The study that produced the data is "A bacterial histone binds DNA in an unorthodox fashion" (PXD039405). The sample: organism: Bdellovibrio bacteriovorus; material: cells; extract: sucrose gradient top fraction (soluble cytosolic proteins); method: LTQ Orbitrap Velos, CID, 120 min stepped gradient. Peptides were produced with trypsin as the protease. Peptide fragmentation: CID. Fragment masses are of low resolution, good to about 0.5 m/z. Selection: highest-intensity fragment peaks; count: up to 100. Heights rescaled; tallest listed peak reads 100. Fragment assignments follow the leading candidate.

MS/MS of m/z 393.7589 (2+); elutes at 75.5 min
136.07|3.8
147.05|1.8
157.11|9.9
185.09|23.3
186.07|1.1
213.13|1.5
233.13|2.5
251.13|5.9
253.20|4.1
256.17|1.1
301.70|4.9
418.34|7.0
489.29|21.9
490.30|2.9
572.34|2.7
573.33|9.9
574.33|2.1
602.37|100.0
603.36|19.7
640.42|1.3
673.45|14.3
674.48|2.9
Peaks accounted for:
m/z 147.05: y1 +K
m/z 418.34: y4 +SAL
m/z 489.29: y5 +A
m/z 602.37: y6 +L
m/z 301.70: y6^2
m/z 673.45: y7 +A
m/z 185.09: b2 +LA
m/z 640.42: b7
m/z 157.11: a2
m/z 490.30: y5 M+1
m/z 603.36: y6 M+1
m/z 674.48: y7 M+1
Matches:
1. LALASALK [0.95]
Theoretical neutral mass: 785.5011 Da; Precursor error: +2.7 ppm; Share of listed intensity explained: 86%; Bond coverage: 5 of 7; Protein's organism: Bdellovibrio bacteriovorus; Observed mass: 785.503 Da; Order not shown by the fragments: S5-L7